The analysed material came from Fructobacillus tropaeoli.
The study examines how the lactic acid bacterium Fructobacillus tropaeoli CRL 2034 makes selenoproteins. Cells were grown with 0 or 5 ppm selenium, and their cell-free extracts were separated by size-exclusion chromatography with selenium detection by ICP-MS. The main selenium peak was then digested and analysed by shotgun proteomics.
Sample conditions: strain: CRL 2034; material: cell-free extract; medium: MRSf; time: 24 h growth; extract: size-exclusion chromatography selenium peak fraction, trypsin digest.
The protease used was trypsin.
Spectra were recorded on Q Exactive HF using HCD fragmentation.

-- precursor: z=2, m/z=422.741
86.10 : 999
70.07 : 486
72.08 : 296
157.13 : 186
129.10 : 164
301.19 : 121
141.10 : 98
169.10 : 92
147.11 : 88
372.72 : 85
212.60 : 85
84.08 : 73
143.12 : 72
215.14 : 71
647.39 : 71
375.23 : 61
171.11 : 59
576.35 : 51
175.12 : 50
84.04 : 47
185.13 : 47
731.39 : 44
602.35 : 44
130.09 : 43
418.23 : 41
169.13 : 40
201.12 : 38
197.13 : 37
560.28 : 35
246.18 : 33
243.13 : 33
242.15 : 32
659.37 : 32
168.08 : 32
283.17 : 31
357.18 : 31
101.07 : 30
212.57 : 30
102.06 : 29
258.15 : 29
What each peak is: 147.11 -> y1 +K; 731.39 -> y7; 171.11 -> b2 +LG; 242.15 -> b3 +A; 129.10 -> y1-H2O; 130.09 -> y1-NH3; 258.15 -> y2-H2O; 143.12 -> a2; 357.18 -> int(GAEV); 72.08 -> imm. V; 84.04 -> imm. E-H2O; 84.08 -> imm. K-NH3; 86.10 -> imm. L/I; 102.06 -> imm. E
Proposed sequence: LGAEVVEK - good, 95%
Formula: C37H65N9O13
Intensity explained: 51%
Backbone bonds with an ion: 4 of 7
Observed mass: 843.467 Da
Order not fixed by the main ion series: E4-E7